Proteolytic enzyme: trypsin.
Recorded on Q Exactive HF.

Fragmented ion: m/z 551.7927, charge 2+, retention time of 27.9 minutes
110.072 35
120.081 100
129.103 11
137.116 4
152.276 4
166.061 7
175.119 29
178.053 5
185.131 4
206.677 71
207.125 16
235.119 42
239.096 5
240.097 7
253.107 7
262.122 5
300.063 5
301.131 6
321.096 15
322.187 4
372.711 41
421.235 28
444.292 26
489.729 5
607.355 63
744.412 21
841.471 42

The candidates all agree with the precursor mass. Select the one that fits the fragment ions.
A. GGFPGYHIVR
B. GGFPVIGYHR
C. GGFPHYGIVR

Final answer: C, GGFPHYGIVR.

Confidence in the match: 0.99
Labelled peaks: 175.119 [y1 +R]; 444.292 [y4 +GIV]; 607.355 [y5 +Y]; 744.412 [y6 +H]; 372.711 [y6²⁺]; 841.471 [y7 +P]; 421.235 [y7²⁺]; 262.122 [b3 +GGF]; 207.125 [internal PH-CO]; 235.119 [internal PH]; 301.131 [internal HY]; 110.072 [imm H]; 120.081 [imm F]